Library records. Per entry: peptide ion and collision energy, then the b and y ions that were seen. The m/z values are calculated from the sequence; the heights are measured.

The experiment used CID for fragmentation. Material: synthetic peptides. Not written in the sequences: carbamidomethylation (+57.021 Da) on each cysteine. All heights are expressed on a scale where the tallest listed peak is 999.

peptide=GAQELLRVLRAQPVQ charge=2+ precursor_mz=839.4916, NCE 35
246.145=17 (y2)
257.124=14 (b3)
343.198=254 (y3)
384.722=8 (b7^2+)
386.167=59 (b4)
434.256=21 (b8^2+)
471.256=51 (y4)
490.798=56 (b9^2+)
499.251=72 (b5)
533.828=51 (y9^2+)
542.293=15 (y5)
568.849=311 (b10^2+)
590.370=122 (y10^2+)
604.367=98 (b11^2+)
612.335=143 (b6)
646.912=740 (y11^2+)
668.396=663 (b12^2+)
698.394=225 (y6)
711.433=81 (y12^2+)
716.923=174 (b13^2+)
766.457=943 (b14^2+)
768.436=308 (b7)
775.462=999 (y13^2+)
811.478=307 (y7)
867.505=164 (b8)
910.547=435 (y8)
980.589=294 (b9)
1066.648=35 (y9)
1136.690=69 (b10)
1179.732=20 (y10)
1207.727=69 (b11)
1292.816=15 (y11)
1335.786=27 (b12)
1421.859=3 (y12)
1432.838=4 (b13)
1531.907=5 (b14)

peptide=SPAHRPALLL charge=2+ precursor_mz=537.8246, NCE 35
185.092=22 (b2)
245.186=46 (y2)
256.129=18 (b3)
275.148=1 (b5^2+)
323.675=6 (b6^2+)
358.270=9 (y3)
359.193=23 (b7^2+)
393.188=39 (b4)
410.264=74 (y7^2+)
415.735=254 (b8^2+)
429.307=25 (y4)
445.782=138 (y8^2+)
472.277=999 (b9^2+)
494.309=69 (y9^2+)
526.360=78 (y5)
549.289=91 (b5)
646.342=22 (b6)
682.461=72 (y6)
717.379=25 (b7)
819.520=98 (y7)
830.463=106 (b8)
890.557=49 (y8)
943.547=38 (b9)
987.610=1 (y9)

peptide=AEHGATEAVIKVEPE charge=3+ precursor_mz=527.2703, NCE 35
148.060=2 (y1)
198.087=1 (b4^2+)
201.087=5 (b2)
233.606=1 (b5^2+)
245.113=351 (y2)
284.130=7 (b6^2+)
301.163=2 (y5^2+)
338.146=6 (b3)
348.651=35 (b7^2+)
357.705=150 (y6^2+)
374.156=25 (y3)
384.170=189 (b8^2+)
395.167=4 (b4)
407.239=134 (y7^2+)
433.704=429 (b9^2+)
442.758=44 (y8^2+)
466.204=10 (b5)
473.224=28 (y4)
490.246=74 (b10^2+)
507.279=10 (y9^2+)
554.293=39 (b11^2+)
567.252=25 (b6)
593.322=4 (y11^2+)
601.319=202 (y5)
603.828=92 (b12^2+)
668.349=999 (b13^2+)
690.362=11 (y13^2+)
696.295=155 (b7)
714.403=462 (y6)
767.332=250 (b8)
813.472=79 (y7)
866.400=140 (b9)
884.509=18 (y8)
979.484=54 (b10)
1013.551=1 (y9)
1107.579=1 (b11)
1206.648=1 (b12)

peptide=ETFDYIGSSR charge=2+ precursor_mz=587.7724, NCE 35
175.119=21 (y1)
231.098=24 (b2)
260.148=1 (y5^2+)
262.151=63 (y2)
349.183=96 (y3)
378.166=9 (b3)
399.193=2 (y7^2+)
406.204=999 (y4)
472.727=82 (y8^2+)
493.193=27 (b4)
519.289=380 (y5)
523.251=13 (y9^2+)
656.256=54 (b5)
682.352=112 (y6)
769.340=74 (b6)
797.379=73 (y7)
826.362=7 (b7)
913.394=9 (b8)
944.447=92 (y8)
1000.426=11 (b9)
1045.495=5 (y9)